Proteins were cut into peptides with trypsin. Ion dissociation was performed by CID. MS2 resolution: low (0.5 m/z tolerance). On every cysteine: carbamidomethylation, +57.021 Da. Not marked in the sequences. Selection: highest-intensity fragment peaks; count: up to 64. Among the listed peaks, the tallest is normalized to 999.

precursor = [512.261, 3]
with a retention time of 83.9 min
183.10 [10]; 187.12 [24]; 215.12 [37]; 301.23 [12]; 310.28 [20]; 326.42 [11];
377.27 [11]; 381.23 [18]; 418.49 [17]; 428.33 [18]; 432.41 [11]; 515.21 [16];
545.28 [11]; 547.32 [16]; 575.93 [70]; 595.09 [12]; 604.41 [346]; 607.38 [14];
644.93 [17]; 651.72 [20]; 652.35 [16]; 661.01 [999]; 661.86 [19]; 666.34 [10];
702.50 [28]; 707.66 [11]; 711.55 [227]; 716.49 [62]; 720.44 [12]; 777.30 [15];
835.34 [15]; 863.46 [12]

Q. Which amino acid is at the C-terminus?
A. Arginine, written R.

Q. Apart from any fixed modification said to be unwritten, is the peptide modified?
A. None.

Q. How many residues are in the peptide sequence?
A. 14 residues in total.

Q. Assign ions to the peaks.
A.
a2: 187.12
b2: 215.12
b3-H2O: 310.28
y10^2: 575.93
y11^2: 604.41
y12^2: 661.01
y13^2: 711.55

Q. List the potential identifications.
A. ITLGGYDYHSPGVR
Confidence: 0.99
Alternative assignments: -